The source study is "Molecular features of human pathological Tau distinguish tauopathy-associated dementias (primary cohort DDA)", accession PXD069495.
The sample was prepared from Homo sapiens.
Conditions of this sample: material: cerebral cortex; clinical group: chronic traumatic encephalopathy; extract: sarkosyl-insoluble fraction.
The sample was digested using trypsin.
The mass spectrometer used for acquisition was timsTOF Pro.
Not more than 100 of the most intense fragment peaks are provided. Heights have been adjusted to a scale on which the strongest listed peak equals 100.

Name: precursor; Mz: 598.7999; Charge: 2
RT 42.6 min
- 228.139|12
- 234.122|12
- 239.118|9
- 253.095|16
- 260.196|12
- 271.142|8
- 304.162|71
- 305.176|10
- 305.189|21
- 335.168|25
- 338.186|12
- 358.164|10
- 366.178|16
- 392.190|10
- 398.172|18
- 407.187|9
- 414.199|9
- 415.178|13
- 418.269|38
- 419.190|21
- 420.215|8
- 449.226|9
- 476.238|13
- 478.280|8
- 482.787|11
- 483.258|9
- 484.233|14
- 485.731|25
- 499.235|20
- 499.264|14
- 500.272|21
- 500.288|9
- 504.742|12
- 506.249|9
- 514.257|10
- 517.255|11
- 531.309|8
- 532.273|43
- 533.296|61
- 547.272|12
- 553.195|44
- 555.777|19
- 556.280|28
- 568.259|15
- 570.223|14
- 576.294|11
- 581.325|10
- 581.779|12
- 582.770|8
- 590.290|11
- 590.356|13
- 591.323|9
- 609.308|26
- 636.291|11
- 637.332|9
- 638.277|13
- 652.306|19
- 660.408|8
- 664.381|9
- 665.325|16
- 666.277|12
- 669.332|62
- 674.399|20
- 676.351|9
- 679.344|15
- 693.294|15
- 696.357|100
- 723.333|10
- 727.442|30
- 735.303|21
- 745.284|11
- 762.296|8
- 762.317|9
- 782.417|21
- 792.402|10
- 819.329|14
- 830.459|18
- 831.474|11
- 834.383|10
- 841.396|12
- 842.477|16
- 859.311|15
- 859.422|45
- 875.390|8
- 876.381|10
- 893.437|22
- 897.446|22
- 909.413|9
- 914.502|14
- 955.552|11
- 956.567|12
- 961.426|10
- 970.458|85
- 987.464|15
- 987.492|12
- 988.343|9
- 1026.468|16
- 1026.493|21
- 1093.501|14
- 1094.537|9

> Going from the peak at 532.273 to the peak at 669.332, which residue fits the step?
The distance between the peaks is 137.059, which fits the residue mass of histidine (H), 137.059.

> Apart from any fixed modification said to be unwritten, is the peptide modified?
No modifications to list.

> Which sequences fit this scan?
GLEDLHLDER
Conf.: 0.99

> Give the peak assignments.
y2 (304.162) | y5++ (335.168) | internal-LED (358.164) | internal-DLH (366.178) | b4 (415.178) | y3 (419.190) | y7++ (449.226) | y8-H2O++ (504.742) | y4-H2O (514.257) | y4 (532.273) | prec-NH3++ (590.290) | a6 (637.332) | y5-NH3 (652.306) | b6 (665.325) | y5 (669.332) | y6 (782.417) | b8 (893.437) | y7 (897.446) | y8 (1026.493)

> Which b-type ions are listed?
b4, b6 and b8.

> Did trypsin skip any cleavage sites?
It has none.